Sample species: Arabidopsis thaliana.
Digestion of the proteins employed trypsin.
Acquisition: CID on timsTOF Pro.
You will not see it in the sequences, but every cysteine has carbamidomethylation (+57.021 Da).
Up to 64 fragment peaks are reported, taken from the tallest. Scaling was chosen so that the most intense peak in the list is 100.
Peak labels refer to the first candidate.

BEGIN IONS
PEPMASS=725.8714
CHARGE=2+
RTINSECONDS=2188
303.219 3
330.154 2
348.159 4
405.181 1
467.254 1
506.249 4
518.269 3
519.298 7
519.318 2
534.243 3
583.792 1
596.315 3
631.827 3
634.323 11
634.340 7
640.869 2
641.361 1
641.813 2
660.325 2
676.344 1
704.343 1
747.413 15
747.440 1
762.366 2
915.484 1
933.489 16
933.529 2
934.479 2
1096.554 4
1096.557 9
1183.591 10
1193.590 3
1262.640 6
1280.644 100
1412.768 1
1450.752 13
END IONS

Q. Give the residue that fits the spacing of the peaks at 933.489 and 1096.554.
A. gap=163.065; residue=tyrosine (Y); residue mass=163.063

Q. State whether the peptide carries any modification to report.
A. None to report.

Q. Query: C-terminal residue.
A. Arginine, R.

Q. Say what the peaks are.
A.
mz,ion
303.219,y2 +KR
519.298,y4 +SE
634.323,y5 +D
747.413,y6 +I
933.489,y7 +W
467.254,y7++
1096.554,y8 +Y
1183.591,y9 +S
1280.644,y10 +P
518.269,b5
704.343,b6 +W
915.484,y7-H2O
583.792,y9-NH3++
1262.640,y10-H2O
631.827,y10-H2O++
1450.752,precursor
348.159,int. PSY
534.243,int. PSYW

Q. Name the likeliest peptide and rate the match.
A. GIPSYWIDSEKR
Est. probability: 99%